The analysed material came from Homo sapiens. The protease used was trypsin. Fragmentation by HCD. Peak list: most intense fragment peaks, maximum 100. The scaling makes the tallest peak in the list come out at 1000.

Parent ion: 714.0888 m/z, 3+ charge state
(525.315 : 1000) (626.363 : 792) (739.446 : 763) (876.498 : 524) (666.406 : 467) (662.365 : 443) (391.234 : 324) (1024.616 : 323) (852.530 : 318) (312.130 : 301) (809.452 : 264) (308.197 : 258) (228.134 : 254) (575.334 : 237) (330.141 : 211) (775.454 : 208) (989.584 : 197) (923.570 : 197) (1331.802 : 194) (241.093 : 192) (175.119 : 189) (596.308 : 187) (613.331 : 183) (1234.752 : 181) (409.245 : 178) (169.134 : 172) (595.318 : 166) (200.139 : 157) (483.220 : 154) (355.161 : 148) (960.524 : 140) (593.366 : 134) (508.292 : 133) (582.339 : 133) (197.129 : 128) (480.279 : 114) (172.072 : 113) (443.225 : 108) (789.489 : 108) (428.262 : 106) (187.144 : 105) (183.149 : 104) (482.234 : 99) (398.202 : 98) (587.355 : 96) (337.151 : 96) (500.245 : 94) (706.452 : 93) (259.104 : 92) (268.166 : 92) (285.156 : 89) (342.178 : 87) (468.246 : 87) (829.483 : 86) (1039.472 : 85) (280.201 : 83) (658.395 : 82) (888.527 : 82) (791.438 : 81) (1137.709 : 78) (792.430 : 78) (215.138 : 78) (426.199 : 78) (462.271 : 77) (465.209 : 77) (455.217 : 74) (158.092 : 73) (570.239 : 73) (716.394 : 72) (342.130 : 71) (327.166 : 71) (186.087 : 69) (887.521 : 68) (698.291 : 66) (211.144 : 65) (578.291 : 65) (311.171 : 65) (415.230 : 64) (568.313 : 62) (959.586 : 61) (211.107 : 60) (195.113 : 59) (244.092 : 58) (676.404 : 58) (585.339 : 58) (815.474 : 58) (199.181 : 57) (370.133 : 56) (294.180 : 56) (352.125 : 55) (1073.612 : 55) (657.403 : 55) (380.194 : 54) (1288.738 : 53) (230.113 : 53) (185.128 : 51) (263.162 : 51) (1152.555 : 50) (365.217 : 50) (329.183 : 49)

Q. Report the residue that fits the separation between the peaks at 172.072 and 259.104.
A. Gap: 87.032 | Match: serine (S) | Residue mass: 87.032

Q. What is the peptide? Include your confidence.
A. NGSAIGLPVPPITALITPGPVR [99%]

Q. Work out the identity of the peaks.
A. 158.092 y1-NH3, 169.134 int(PV-CO), 172.072 b2, 175.119 y1, 183.149 int(LP-CO), 185.128 int(AI), 187.144 int(IT-CO), 195.113 int(PP), 197.129 int(PV), 211.144 int(LP), 215.138 int(IT), 241.093 b3-H2O, 259.104 b3, 263.162 y5^2+, 268.166 int(GLP), 294.180 int(PVP), 308.197 int(PPI), 312.130 b4-H2O, 329.183 int(GSAI), 330.141 b4, 391.234 int(PVPP), 409.245 int(PPIT), 415.230 a5, 426.199 b5-NH3, 428.262 y4, 443.225 b5, 480.279 int(PPITA), 482.234 b6-H2O, 483.220 b6-NH3, 500.245 b6, 508.292 y5-NH3, 525.315 y5, 585.339 a7, 593.366 int(PPITAL), 595.318 b7-H2O, 596.308 b7-NH3, 613.331 b7, 626.363 y6, 657.403 y13-H2O^2+, 666.406 y13^2+, 739.446 y7, 791.438 b9-H2O, 792.430 b9-NH3, 809.452 b9, 852.530 y8, 923.570 y9, 1024.616 y10, 1137.709 y11, 1234.752 y12, 1288.738 b14, 1331.802 y13

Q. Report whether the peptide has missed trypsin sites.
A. Zero.

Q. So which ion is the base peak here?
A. The signal at m/z 525.315 is annotated y5: the last 5 residues (PGPVR), charge 1+.